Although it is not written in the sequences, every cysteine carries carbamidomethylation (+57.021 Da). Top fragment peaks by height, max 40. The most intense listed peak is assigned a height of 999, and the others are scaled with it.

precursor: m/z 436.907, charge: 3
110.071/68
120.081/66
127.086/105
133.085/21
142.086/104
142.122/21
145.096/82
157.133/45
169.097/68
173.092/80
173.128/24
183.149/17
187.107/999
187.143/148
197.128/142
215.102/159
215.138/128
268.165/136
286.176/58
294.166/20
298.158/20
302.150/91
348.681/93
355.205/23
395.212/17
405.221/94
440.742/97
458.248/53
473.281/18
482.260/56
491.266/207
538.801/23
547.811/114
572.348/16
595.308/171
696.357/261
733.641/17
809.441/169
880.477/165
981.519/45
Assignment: DVITALTHRPW - 0.99
Mods: none; Chemical formula: C60H93N17O16; Share of listed intensity explained: 87%; Bond coverage: 8 of 10; Protein: Glycerophosphodiester phosphodiesterase 1 (GDE1, Q9NZC3); Measured neutral mass: 1307.699 Da; Stretches of unproven order: D1-V2, P10-W11
Marked peaks:
110.071/68 imm. H
120.081/66 ?
127.086/105 ?
133.085/21 ?
142.086/104 ?
142.122/21 ?
145.096/82 int TA-CO
157.133/45 ?
169.097/68 ?
173.092/80 int TA
173.128/24 ?
183.149/17 ?
187.107/999 a2+
187.143/148 int IT-CO
197.128/142 int IT-H2O
215.102/159 b2+
215.138/128 int IT
268.165/136 int ITA-H2O
286.176/58 int ITA
294.166/20 int HR
298.158/20 y4++
302.150/91 y2+
348.681/93 y5++
355.205/23 ?
395.212/17 int THR
405.221/94 y6++
440.742/97 y7++
458.248/53 y3+
473.281/18 ?
482.260/56 b5-H2O+
491.266/207 y8++
538.801/23 y9-H2O++
547.811/114 y9++
572.348/16 ?
595.308/171 y4+
696.357/261 y5+
733.641/17 ?
809.441/169 y6+
880.477/165 y7+
981.519/45 y8+

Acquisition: Source organism: Homo sapiens. Experimental condition: strain: HCA2-hTert; material: primary fibroblasts; genotype: ATG7 knockout; treatment: heavy SILAC labeling (13C6 Arg, 13C6 Lys); time: 2 days of labeling; medium: SILAC MEM with 15% dialyzed FBS; setting: confluent quiescent culture. Ions fragmented via HCD.